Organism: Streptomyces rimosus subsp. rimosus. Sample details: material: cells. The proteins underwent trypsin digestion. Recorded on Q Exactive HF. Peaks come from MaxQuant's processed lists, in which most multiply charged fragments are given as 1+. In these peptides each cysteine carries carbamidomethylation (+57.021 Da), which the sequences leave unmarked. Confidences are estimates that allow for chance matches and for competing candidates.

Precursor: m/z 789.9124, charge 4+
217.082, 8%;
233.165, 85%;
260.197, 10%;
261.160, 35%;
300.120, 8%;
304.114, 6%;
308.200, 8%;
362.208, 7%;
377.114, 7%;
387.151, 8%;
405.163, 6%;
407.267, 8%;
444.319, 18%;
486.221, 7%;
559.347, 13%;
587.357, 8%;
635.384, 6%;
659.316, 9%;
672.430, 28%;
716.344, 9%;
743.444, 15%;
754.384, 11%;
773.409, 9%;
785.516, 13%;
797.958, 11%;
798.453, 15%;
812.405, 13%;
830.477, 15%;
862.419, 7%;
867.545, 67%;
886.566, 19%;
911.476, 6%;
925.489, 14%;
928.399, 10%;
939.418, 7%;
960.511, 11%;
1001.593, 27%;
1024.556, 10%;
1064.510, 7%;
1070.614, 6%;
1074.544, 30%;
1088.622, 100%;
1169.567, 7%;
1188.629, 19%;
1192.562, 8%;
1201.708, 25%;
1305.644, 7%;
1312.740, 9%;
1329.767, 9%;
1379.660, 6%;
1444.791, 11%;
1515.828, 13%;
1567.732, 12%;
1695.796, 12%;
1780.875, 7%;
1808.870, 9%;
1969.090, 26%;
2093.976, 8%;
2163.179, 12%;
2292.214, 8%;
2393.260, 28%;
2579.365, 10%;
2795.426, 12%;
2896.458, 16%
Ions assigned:
SE internal	217.08
a2	233.17
y2	260.20
b2	261.16
SES internal	304.11
b3	362.21
TSES internal	405.16
y4	444.32
y5	559.35
y6	672.43
y7	785.52
b15-H2O^2	812.41
y8	886.57
y9	1001.59
y10-H2O	1070.61
y10	1088.62
y22-NH3^2	1188.63
y11	1201.71
y12-NH3	1312.74
y12	1329.77
y13	1444.79
y14	1515.83
y18	1969.09
y20	2163.18
y21	2292.21
y22	2393.26
y24	2579.37
y26	2795.43
Sequence: LFTSESVTEGHPDKIADQISDTILDALLK (prob. 0.99)
Elemental formula: C139H226N34O49
Intensity explained: 58%
Neutral mass: 3155.620 Da